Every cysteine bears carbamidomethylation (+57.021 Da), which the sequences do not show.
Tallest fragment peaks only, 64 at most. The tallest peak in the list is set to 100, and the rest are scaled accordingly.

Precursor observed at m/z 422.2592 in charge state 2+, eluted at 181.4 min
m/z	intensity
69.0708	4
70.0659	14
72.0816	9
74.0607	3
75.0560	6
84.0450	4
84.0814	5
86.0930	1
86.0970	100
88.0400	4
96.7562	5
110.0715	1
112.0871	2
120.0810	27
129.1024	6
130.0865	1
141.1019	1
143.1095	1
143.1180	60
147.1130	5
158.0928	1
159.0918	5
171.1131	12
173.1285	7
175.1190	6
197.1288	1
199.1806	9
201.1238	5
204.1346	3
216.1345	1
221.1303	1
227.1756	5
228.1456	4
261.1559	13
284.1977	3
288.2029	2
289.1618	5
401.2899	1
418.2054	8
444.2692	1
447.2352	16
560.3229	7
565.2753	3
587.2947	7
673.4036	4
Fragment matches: 84.0814 -> Imm-K-NH3, 86.0970 -> Imm-L/I, 129.1024 -> y1-H2O, 130.0865 -> y1-NH3, 143.1180 -> a2, 147.1130 -> y1, 159.0918 -> Imm-W, 171.1131 -> b2, 199.1806 -> int. II-CO, 204.1346 -> y2, 227.1756 -> int. II, 261.1559 -> y3, 284.1977 -> b3, 447.2352 -> y4, 560.3229 -> y5, 673.4036 -> y6
Best match: GIILWGGK
Assignment confidence: high, 99%
Close rivals: nothing close
Formula: C41H66N10O9 | Calculated monoisotopic mass: 842.5014 Da | Precursor error: +2.9 ppm | Cleavages seen: 6 of 7 | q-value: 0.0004 | From protein: Eukaryotic translation initiation factor 3 subunit B (TRIADDRAFT_21889, B3RPX9) | Precursor neutral mass: 842.504 Da | Order not shown by the fragments: G1-I2

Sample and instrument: Taxon: Trichoplax sp. H2. Sample details: material: whole animals. Digest: trypsin. Data were collected with HCD fragmentation on Q Exactive.